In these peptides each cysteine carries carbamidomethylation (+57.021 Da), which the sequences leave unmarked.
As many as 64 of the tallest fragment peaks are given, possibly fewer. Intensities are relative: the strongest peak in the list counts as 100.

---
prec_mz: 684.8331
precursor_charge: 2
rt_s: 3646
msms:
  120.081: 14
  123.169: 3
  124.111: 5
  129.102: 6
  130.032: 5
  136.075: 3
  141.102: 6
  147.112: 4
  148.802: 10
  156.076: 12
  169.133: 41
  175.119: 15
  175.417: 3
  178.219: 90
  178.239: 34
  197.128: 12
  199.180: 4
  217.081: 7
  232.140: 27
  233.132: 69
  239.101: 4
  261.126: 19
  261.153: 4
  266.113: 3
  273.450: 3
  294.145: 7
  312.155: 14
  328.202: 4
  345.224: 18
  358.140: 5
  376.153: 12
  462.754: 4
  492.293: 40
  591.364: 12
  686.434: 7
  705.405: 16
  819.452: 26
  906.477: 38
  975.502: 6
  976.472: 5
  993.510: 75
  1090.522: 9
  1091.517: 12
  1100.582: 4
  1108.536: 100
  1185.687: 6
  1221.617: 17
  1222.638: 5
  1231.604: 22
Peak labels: 175.119 = y1 +R, 232.140 = y2 +G, 345.224 = y3 +L, 492.293 = y4 +F, 591.364 = y5 +V, 705.405 = y6 +N, 819.452 = y7 +N, 906.477 = y8 +S, 993.510 = y9 +S, 1108.536 = y10 +D, 1221.617 = y11 +L, 261.126 = b2 +M(ox)L, 376.153 = b3 +D, 328.202 = y3-NH3, 975.502 = y9-H2O, 1090.522 = y10-H2O, 1091.517 = y10-NH3, 197.128 = b2-CH4SO, 312.155 = b3-CH4SO, 358.140 = b3-H2O, 233.132 = a2, 120.081 = imm(F)
Likeliest peptide: M(ox)LDSSNNVFLGR - high, 99%
Precursor error: +0.9 ppm
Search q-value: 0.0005
Measured neutral mass: 1367.652 Da
Specificity: one end was not made by the enzyme

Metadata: Organism: Arabidopsis thaliana. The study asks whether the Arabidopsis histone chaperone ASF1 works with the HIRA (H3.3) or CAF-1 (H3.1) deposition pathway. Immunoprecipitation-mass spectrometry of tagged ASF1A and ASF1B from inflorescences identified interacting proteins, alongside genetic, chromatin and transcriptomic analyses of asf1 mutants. Recorded for this sample: strain: Col-0; method: IP-MS, 140 min gradient, Orbitrap. Digested with trypsin. Fragmentation mode: HCD.